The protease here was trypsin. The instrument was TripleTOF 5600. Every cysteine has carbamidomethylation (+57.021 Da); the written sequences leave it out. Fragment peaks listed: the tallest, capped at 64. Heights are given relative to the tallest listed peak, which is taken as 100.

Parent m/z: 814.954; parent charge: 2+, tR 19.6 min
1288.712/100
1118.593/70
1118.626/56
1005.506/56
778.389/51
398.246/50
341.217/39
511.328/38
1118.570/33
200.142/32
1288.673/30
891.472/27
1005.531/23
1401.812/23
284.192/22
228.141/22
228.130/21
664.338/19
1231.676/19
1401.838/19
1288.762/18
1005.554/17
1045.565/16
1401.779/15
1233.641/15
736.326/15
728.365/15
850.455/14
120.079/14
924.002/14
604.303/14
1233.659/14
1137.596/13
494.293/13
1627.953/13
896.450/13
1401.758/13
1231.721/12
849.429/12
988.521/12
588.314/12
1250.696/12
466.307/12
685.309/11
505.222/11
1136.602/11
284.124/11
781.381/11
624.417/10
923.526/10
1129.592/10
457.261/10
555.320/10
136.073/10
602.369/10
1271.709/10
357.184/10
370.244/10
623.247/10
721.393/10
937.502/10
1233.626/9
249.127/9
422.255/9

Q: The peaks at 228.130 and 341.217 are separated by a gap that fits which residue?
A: The spacing comes out at 113.087. That corresponds to leucine or isoleucine (L/I), residue mass 113.084.

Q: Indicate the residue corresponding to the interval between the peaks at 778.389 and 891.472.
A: Peak-to-peak difference 113.083; matches leucine or isoleucine (L/I), residue mass 113.084.

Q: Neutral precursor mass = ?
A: Taking the proton mass 1.00728 off the m/z and then multiplying by 2 gives 1627.893 Da.

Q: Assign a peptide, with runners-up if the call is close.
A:
1) NLLGIININQDFVR: 0.90

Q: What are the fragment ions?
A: {"664.34": "y(5)", "778.39": "y(6)", "891.47": "y(7)", "1005.51": "y(8)", "1118.59": "y(9)", "1231.68": "y(10)", "1288.71": "y(11)", "1401.78": "y(12)", "228.13": "b(2)", "341.22": "b(3)", "398.25": "b(4)", "511.33": "b(5)", "624.42": "b(6)", "494.29": "b(5)-NH3", "200.14": "a(2)", "370.24": "a(4)", "120.08": "immonium F"}

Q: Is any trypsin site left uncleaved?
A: No site was missed.

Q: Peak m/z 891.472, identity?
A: The ion y(7) gives the peak at m/z 891.472; it corresponds to the last 7 residues (INQDFVR), charge 1+.